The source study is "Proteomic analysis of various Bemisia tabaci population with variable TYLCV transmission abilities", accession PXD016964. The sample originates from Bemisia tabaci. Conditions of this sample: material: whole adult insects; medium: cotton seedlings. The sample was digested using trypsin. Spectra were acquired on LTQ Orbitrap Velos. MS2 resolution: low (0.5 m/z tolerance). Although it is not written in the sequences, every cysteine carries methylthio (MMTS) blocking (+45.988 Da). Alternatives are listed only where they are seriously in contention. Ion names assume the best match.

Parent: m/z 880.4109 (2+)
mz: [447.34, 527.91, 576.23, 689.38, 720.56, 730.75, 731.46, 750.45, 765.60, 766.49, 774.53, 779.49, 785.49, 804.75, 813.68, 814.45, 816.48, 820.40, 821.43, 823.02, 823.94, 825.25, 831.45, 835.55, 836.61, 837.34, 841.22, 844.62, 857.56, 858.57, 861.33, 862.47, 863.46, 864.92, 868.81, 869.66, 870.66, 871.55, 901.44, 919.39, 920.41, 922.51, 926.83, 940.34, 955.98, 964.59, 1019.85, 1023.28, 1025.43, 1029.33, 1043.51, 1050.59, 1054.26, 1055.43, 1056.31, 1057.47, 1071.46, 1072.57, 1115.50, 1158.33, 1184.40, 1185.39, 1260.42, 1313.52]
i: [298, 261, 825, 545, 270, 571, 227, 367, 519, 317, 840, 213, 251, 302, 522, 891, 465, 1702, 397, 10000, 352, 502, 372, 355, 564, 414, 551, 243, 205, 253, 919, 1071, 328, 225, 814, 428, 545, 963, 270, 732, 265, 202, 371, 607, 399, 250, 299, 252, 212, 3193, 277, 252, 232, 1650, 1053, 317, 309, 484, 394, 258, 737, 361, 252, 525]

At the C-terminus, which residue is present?
Arginine, symbol R.

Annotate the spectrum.
mz,ion
576.23,y5 or b5
689.38,y6
774.53,y13 2+
820.40,y7
821.43,y7 isotope
823.02,y14 2+
841.22,b7
871.55,parent-H2O 2+
901.44,y8-H2O
919.39,y8
920.41,y8 isotope
940.34,b8
1054.26,b9-NH3
1071.46,b9

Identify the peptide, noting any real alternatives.
DPSFEQHVMIETNGR 99%

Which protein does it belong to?
Fatty acid synthase (BEMITA_LOCUS7657, A0A9P0F5D1), residues 1635 to 1649 (shared; other genes: 1).

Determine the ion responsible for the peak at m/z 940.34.
Peak m/z 940.34 -> b8: the first 8 residues (DPSFEQHV), charge 1+.

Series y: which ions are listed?
y6, y7, y8, y13 and y14.

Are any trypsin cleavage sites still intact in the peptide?
It has none.